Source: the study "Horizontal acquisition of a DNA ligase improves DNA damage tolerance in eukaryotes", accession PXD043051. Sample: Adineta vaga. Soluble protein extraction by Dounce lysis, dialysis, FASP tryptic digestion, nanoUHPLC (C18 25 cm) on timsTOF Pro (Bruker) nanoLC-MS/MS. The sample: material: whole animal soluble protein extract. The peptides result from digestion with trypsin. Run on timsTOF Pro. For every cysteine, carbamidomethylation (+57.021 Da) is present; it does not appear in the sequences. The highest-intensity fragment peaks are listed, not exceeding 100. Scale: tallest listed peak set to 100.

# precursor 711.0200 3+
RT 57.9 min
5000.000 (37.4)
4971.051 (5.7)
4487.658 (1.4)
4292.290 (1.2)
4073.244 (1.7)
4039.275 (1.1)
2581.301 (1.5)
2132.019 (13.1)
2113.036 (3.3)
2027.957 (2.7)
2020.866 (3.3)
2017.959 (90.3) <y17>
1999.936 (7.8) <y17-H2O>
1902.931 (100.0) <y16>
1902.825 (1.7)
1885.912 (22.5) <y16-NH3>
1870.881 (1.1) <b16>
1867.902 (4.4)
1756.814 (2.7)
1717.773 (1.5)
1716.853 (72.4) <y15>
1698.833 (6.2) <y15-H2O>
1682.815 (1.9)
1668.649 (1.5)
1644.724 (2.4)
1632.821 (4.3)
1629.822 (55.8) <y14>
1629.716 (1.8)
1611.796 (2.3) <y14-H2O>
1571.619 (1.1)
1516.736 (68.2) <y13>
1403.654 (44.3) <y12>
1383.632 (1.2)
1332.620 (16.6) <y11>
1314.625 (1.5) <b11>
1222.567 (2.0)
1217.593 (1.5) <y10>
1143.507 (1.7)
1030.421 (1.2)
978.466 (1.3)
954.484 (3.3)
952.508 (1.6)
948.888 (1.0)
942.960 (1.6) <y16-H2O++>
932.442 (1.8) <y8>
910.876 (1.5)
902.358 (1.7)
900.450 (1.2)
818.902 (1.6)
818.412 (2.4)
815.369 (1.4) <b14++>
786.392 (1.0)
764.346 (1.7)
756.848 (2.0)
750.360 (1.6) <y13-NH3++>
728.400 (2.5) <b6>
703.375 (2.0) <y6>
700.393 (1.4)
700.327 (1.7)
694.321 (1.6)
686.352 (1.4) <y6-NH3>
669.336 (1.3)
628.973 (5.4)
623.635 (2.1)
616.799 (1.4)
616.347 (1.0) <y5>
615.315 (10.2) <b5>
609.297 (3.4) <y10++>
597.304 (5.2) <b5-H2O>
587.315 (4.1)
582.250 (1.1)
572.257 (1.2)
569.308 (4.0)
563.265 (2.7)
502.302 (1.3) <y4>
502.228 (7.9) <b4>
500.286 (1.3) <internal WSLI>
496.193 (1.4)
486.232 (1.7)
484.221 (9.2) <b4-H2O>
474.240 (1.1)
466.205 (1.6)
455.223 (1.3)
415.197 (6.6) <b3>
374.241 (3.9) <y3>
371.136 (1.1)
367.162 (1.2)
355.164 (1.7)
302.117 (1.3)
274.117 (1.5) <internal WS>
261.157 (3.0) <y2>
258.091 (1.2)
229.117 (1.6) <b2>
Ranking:
1. IDWSLIADREDNSNQINK, probability 99%
Formula: C90H143N27O33 | Error: +1.9 ppm | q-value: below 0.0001 | Measured neutral mass: 2130.038 Da | Residues whose order the peaks leave open: R9-E10, N17-K18